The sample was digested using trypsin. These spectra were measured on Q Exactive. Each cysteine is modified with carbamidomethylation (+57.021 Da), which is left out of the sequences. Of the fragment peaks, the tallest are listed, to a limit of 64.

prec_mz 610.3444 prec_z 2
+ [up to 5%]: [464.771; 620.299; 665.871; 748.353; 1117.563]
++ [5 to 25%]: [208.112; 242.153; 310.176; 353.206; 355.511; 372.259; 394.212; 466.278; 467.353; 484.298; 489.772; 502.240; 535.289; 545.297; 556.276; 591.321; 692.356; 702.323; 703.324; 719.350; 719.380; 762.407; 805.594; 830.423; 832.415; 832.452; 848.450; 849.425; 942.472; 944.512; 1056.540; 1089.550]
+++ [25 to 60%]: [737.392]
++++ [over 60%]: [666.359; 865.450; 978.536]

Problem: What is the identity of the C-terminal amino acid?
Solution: K, that is, lysine.

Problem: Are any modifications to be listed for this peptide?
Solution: No reportable modification.

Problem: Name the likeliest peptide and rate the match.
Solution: LQLQAGGNKYK
Estimated probability: 99%
Runners-up: none

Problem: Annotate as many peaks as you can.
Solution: 242.15 -> b2; 310.18 -> y2; 489.77 -> y9²⁺; 535.29 -> y4-NH3; 666.36 -> y6; 737.39 -> y7; 865.45 -> y8; 978.54 -> y9; 1056.54 -> b10-NH3

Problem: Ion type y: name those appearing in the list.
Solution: y2, y6, y7, y8 and y9.